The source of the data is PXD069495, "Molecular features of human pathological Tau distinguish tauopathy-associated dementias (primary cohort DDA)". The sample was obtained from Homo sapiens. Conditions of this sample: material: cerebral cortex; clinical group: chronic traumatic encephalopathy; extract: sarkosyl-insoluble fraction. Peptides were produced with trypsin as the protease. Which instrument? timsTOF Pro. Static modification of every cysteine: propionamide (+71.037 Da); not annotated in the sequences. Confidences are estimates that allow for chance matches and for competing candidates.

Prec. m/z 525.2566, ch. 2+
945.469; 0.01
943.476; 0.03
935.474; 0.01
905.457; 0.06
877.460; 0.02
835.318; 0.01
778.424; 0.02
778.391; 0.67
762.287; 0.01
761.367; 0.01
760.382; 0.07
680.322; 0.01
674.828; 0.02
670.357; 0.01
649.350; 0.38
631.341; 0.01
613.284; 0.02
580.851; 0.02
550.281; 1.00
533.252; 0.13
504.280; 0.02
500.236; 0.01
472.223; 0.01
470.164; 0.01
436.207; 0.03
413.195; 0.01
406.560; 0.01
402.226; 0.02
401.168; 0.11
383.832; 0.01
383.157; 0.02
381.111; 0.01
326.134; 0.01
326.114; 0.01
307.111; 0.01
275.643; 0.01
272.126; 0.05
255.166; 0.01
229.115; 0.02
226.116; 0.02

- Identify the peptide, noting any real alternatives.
  DGVEVPFMR
How sure: 99%
Lower-ranked matches: n/a

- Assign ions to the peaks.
  272.126 [b(3)+]; 275.643 [y(4)++]; 383.157 [b(4)-H2O+]; 401.168 [b(4)+]; 436.207 [y(3)-NH3+]; 500.236 [b(5)+]; 533.252 [y(4)-NH3+]; 550.281 [y(4)+]; 649.350 [y(5)+]; 760.382 [y(6)-H2O+]; 761.367 [y(6)-NH3+]; 778.391 [y(6)+]; 877.460 [y(7)+]

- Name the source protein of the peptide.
  Phosphatidylinositol 4-kinase alpha (PI4KA, P42356), residues 1242 to 1250.

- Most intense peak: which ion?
  Peak m/z 550.281 -> y(4)+: the last 4 residues (PFMR), charge 1+.

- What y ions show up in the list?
  y4, y5, y6 and y7.